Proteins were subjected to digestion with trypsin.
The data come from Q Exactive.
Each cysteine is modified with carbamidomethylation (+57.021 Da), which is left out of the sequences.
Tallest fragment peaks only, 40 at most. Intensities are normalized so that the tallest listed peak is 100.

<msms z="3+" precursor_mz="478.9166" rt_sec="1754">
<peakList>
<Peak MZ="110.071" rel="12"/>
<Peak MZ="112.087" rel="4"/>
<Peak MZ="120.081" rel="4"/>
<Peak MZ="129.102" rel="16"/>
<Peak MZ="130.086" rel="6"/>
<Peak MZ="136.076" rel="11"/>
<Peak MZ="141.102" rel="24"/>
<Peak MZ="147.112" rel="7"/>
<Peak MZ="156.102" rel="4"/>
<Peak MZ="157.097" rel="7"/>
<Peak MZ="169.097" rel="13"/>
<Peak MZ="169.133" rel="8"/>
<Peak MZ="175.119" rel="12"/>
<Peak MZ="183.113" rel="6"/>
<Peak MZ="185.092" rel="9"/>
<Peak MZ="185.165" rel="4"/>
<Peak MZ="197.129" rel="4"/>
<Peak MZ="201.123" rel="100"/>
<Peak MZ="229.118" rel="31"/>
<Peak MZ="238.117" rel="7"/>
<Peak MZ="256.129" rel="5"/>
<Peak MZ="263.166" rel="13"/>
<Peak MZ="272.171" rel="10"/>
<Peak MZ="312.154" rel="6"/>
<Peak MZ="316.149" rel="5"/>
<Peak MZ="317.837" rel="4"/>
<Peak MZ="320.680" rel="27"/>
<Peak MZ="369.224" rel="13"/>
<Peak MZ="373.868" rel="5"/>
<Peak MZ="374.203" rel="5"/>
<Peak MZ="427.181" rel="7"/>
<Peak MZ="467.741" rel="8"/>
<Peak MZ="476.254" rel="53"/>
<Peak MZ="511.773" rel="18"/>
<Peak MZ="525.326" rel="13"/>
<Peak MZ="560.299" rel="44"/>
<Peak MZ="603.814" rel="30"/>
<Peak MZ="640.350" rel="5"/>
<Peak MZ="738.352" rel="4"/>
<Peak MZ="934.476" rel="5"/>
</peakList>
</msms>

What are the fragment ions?
112.09: imm(R-NH3), 141.10: int(PA-CO), 157.10: int(SP-CO), 169.10: int(PA), 169.13: int(PV-CO), 175.12: y1, 185.09: int(SP), 197.13: int(PV), 201.12: a2, 229.12: b2, 238.12: int(SPA-H2O), 256.13: int(SPA), 263.17: y4²⁺, 272.17: y2, 312.15: int(PVD), 316.15: b3, 320.68: y5²⁺, 369.22: y3, 373.87: y10³⁺, 374.20: y10³⁺ M+1, 427.18: int(PVDD), 467.74: y8-NH3²⁺, 476.25: y8²⁺, 511.77: y9²⁺, 525.33: y4, 560.30: y10²⁺, 603.81: y11²⁺, 640.35: y5, 738.35: y6-NH3, 934.48: y8-NH3

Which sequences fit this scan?
DLSPAPVDDRPPR (99%)